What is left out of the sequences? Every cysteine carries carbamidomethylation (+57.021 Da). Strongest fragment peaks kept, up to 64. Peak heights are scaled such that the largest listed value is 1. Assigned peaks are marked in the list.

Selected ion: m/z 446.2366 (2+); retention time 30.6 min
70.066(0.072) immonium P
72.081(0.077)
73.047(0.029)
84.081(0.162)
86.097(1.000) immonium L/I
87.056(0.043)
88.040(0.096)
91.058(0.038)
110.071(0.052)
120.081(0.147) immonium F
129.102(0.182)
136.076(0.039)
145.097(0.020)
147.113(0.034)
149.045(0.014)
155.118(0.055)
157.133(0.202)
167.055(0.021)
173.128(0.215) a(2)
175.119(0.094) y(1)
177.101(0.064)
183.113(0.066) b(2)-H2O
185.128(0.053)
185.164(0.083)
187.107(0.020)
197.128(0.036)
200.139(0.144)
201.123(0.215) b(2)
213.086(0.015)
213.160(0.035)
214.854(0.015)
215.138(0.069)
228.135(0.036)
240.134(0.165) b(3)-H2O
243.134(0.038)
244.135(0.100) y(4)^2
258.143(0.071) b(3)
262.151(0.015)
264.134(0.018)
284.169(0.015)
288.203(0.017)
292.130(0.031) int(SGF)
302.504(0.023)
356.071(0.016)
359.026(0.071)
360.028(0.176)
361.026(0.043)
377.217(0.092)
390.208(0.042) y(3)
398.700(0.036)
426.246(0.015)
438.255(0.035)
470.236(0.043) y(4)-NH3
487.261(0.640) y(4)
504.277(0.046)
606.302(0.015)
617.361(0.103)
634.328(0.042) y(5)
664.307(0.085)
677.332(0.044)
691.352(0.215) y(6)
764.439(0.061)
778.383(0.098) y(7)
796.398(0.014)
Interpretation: LSGFPSQR
Posterior probability: 99%
Precursor mass error: -2.7 ppm | Matched intensity: 55% | Bond coverage: 6 of 7 | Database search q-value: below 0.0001 | Measured neutral mass: 890.459 Da

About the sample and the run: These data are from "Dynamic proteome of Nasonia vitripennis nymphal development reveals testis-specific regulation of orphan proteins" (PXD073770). The sample was taken from Nasonia vitripennis. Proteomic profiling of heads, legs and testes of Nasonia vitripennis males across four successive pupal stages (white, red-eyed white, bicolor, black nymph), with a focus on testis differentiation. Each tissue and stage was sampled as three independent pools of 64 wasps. The protein sample was treated with trypsin for digestion. Instrument used: Q Exactive HF.